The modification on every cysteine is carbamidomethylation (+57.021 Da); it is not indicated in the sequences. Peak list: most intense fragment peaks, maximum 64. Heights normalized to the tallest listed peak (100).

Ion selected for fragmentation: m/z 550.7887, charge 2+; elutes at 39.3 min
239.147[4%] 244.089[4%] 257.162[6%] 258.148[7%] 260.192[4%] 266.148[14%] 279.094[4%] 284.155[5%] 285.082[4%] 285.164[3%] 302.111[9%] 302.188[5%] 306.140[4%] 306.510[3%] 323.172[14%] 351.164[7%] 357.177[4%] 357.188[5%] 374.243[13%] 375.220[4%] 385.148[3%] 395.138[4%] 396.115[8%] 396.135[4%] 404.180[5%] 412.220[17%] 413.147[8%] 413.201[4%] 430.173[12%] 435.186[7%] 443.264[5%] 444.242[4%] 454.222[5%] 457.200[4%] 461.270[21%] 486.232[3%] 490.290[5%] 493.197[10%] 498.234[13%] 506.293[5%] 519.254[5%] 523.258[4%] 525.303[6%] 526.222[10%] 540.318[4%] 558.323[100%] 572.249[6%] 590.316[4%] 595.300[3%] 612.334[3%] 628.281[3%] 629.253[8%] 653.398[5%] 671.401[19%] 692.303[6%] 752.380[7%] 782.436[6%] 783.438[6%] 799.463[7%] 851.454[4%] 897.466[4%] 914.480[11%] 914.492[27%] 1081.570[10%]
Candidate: WDQLPSVQK (confidence 0.99)
Chemical formula: C50H77N13O15
Theoretical neutral mass: 1099.5662 Da
Precursor error: -3.1 ppm
Bonds covered: 6 of 8
From protein: Metalloproteinase inhibitor 3-like (LOC113054933, A0A6P6KYP3)
Position in protein: 122-130
Observed mass: 1099.563 Da
Stretches of unproven order: V7-K9
What each peak is:
374.243  y(3)
461.270  y(4)
558.323  y(5)
671.401  y(6)
799.463  y(7)
914.492  y(8)
302.111  b(2)
430.173  b(3)
257.162  y(2)-18
258.148  y(2)-17
443.264  y(4)-18
444.242  y(4)-17
540.318  y(5)-18
653.398  y(6)-18
782.436  y(7)-17
897.466  y(8)-17
413.147  b(3)-17
526.222  b(4)-17
357.177  int. DQL
412.220  int. PSVQ

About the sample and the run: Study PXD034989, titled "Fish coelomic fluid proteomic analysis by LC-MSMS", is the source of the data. Proteolysis was carried out with trypsin. Mass spectrometer used: timsTOF Pro.